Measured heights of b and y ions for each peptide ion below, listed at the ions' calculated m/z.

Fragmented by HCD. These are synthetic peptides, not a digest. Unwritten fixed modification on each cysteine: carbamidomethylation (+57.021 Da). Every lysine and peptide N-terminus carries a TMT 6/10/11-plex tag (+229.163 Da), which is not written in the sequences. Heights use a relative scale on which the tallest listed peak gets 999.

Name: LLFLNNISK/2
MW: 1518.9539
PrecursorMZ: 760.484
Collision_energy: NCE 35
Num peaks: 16
343.254 919 b1
376.276 549 y1
456.338 999 b2
463.308 639 y2
576.392 230 y3
603.407 599 b3
690.435 300 y4
716.491 370 b4
804.478 579 y5
830.534 220 b5
917.562 420 y6
944.577 250 b6
1057.661 170 b7
1064.630 619 y7
1144.693 90 b8
1177.714 230 y8

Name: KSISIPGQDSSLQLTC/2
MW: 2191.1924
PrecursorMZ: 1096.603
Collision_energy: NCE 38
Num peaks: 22
179.048 709 y1
280.096 639 y2
393.180 70 y3
521.239 30 y4
587.428 370 b1
635.400 210 b8++
674.460 260 b2
692.914 569 b9++
736.430 340 b10++
779.946 460 b11++
787.544 320 b3
836.488 140 b12++
874.576 999 b4
900.517 130 b13++
987.660 849 b5
1084.713 10 b6
1141.734 50 b7
1205.547 20 y11
1269.793 40 b8
1384.820 50 b9
1471.852 10 b10
1558.884 20 b11

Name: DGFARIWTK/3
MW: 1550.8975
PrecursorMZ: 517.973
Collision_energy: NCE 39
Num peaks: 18
332.205 20 y3++
345.197 380 b1
376.276 639 y1
388.716 629 b5++
402.219 190 b2
445.258 40 b6++
466.798 30 y5++
477.323 999 y2
502.316 70 y6++
538.298 100 b7++
549.287 569 b3
575.850 60 y7++
588.822 60 b8++
604.361 959 y8++
620.324 240 b4
663.403 669 y3
776.487 250 y4
889.509 10 b6

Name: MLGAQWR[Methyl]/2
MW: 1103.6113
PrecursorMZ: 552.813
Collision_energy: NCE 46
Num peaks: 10
189.135 939 y1
361.211 739 b1
375.214 100 y2
474.295 410 b2
531.316 999 b3
602.353 609 b4
631.331 160 y5
730.412 250 b5
744.415 150 y6
916.491 20 b6